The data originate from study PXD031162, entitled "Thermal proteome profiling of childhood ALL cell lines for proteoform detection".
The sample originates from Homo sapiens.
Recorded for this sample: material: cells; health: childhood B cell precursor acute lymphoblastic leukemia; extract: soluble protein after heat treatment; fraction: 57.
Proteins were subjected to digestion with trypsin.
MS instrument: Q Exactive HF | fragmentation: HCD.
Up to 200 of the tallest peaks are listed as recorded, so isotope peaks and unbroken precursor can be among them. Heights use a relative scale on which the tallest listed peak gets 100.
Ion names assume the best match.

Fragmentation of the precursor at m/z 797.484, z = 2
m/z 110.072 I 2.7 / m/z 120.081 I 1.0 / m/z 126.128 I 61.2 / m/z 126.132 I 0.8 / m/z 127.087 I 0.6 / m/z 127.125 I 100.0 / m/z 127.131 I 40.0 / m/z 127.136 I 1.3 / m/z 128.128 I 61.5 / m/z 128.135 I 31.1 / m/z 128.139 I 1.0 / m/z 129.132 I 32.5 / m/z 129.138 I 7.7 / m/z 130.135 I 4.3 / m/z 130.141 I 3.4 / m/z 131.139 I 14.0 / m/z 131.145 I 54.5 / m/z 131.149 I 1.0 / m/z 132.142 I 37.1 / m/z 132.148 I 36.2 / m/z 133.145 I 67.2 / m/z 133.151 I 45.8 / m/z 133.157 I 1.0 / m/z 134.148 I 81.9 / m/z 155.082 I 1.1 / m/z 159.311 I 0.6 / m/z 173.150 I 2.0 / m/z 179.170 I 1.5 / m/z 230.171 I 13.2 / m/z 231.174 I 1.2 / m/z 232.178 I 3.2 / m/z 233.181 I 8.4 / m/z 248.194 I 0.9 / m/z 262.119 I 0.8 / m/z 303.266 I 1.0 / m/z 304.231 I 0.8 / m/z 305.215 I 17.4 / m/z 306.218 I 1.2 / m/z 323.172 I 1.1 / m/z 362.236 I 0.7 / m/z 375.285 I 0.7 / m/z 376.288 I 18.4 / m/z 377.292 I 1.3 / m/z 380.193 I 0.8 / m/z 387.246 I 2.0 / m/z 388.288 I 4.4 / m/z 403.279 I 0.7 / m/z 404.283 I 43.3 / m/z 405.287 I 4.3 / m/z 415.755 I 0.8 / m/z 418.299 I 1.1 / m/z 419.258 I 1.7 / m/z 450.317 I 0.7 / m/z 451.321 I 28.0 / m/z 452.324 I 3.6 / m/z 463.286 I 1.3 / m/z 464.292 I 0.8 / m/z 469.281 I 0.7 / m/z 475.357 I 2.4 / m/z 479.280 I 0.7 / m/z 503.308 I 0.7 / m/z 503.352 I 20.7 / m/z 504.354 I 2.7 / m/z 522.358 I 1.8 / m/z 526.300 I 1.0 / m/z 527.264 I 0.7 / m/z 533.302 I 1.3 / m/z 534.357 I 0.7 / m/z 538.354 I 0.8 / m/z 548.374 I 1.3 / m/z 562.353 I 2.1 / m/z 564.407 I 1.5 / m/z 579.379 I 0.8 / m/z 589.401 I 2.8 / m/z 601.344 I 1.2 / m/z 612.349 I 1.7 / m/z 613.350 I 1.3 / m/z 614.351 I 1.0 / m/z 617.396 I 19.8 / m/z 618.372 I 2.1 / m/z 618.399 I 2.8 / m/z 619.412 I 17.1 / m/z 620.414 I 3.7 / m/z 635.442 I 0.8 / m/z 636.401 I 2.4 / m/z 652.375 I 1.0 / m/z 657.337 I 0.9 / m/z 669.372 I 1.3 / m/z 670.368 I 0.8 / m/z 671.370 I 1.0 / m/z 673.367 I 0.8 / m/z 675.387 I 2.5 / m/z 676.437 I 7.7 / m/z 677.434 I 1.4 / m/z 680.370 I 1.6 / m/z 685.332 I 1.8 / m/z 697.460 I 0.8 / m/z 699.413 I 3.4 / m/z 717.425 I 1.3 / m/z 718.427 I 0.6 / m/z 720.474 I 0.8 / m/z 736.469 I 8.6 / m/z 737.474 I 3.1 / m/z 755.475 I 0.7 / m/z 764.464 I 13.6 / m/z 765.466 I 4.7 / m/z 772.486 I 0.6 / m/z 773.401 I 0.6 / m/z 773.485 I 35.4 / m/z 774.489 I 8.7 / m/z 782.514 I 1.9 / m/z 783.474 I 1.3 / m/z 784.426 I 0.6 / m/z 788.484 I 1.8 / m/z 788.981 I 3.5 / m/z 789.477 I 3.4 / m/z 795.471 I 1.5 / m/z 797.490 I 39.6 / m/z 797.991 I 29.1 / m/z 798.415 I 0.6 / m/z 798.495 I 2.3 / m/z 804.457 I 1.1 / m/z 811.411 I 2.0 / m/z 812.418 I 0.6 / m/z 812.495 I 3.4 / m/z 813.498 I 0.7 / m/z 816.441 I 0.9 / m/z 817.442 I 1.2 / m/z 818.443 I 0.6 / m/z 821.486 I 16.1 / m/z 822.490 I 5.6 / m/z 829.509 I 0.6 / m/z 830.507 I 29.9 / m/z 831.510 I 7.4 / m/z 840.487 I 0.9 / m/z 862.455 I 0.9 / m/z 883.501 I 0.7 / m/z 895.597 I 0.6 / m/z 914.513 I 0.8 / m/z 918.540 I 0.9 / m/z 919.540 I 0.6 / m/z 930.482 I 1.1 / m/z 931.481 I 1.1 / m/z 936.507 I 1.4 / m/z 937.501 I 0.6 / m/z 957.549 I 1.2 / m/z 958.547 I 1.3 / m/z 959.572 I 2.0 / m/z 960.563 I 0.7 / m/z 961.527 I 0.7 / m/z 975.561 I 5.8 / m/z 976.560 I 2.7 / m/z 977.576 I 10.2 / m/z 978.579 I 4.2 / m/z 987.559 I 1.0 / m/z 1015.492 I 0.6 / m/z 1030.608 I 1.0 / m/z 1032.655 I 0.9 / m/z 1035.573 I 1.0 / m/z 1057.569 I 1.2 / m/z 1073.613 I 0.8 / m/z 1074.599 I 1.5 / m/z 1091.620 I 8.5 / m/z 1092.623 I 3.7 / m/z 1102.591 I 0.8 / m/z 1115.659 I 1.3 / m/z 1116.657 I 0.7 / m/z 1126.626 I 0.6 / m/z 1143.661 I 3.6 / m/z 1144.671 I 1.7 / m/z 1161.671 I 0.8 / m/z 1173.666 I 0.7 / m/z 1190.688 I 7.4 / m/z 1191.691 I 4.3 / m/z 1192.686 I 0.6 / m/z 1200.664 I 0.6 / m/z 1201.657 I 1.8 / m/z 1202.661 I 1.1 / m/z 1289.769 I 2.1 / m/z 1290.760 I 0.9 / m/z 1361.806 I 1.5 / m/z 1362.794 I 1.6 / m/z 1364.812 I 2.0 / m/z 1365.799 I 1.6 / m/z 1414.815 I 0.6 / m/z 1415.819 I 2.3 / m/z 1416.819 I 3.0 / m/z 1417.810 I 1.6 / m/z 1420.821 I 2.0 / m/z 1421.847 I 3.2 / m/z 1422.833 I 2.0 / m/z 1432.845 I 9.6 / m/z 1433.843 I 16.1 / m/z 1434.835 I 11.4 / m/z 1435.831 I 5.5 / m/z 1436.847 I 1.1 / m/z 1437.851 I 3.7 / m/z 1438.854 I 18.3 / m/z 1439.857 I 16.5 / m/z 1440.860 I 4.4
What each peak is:
mz,ion
120.081,immonium F
126.128,tag reporter
126.132,tag reporter
127.087,int. GP-CO
127.125,tag reporter
127.131,tag reporter
127.136,tag reporter
128.128,tag reporter
128.135,tag reporter
128.139,tag reporter
129.132,tag reporter
129.138,tag reporter
130.135,tag reporter
130.141,tag reporter
131.139,tag reporter
131.145,tag reporter
131.149,tag reporter
132.142,tag reporter
132.148,tag reporter
133.145,tag reporter
133.151,tag reporter
133.157,tag reporter
134.148,tag reporter
155.082,int. GP
262.119,int. NF
305.215,intact tag
306.218,intact tag isotope
323.172,int. PGPA
376.288,a1
377.292,a1 isotope
387.246,y5²⁺
404.283,b1
405.287,b1 isotope
415.755,y6²⁺
451.321,y1
452.324,y1 isotope
475.357,a2
503.352,b2
504.354,b2 isotope
522.358,y2
589.401,a3
617.396,b3
618.399,b3 isotope
619.412,y3
620.414,y3 isotope
676.437,y4
677.434,y4 isotope
736.469,a4
737.474,a4 isotope
764.464,b4
765.466,b4 isotope
773.485,y5
774.489,y5 isotope
788.484,precursor-H2O²⁺
797.490,precursor²⁺
797.991,precursor²⁺ isotope
798.495,precursor²⁺ 2nd isotope
804.457,b5-NH3
821.486,b5
822.490,b5 isotope
830.507,y6
831.510,y6 isotope
918.540,b6
919.540,b6 isotope
957.549,b7-H2O
958.547,b7-H2O isotope
975.561,b7
976.560,b7 isotope
977.576,y7
978.579,y7 isotope
1074.599,y8-NH3
1091.620,y8
1092.623,y8 isotope
1115.659,a9
1116.657,a9 isotope
1126.626,b9-NH3
1143.661,b9
1144.671,b9 isotope
1173.666,y9-NH3
1190.688,y9
1191.691,y9 isotope
1192.686,y9 2nd isotope
Candidate peptides: {"(+304.21)-VVNFGPGPAK(+304.21)": "99%"}
Molecular formula: C62[13C]14H122N14[15N]4O18; Intensity explained: 82%; Bond coverage: 9 of 9; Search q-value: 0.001; Protein match: Phosphoserine aminotransferase (PSAT1, Q9Y617); Protein positions: 7-16; Organism: Homo sapiens; Precursor neutral mass: 1592.953 Da; Specificity: one end was not made by the enzyme; Residues whose order the peaks leave open: none